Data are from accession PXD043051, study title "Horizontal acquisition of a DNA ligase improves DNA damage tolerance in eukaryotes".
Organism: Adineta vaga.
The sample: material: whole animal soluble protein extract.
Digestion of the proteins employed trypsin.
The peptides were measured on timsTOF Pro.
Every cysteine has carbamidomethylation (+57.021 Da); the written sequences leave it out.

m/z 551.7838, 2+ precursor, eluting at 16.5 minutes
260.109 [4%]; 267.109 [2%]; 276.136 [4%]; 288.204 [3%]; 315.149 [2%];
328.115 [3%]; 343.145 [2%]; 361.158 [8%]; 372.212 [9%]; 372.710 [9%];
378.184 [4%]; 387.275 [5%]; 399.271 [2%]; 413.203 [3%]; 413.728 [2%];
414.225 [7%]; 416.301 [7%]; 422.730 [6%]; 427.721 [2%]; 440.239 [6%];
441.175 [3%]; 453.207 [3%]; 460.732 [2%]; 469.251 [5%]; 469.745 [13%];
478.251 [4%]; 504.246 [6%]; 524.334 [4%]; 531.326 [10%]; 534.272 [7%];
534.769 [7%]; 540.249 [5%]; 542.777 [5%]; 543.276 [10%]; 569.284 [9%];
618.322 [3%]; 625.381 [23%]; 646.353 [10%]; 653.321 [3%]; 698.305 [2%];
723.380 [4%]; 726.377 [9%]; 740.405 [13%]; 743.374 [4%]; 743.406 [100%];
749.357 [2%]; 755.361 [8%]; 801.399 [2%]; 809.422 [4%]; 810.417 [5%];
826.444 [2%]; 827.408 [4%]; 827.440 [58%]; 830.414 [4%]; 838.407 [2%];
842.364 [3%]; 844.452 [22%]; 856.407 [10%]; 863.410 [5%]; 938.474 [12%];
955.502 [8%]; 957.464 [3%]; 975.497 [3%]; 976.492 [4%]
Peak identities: 276.136 is b(2) | 288.204 is y(2) | 387.275 is y(3) | 414.225 is y(7)^2+ | 441.175 is internal-SDTH | 469.251 is y(8)-H2O^2+ | 469.745 is y(8)-NH3^2+ | 478.251 is y(8)^2+ | 524.334 is y(4) | 542.777 is parent-H2O^2+ | 543.276 is parent-NH3^2+ | 625.381 is y(5) | 723.380 is y(6)-NH3 | 740.405 is y(6) | 809.422 is y(7)-H2O | 810.417 is y(7)-NH3 | 827.440 is y(7) | 938.474 is y(8)-NH3 | 955.502 is y(8)
Putative IDs:
- FQSDTHVLR: firm
Formula: C48H75N15O15
Calculated mass: 1101.5567 Da
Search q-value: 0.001
Order not fixed by the main ion series: L8-R9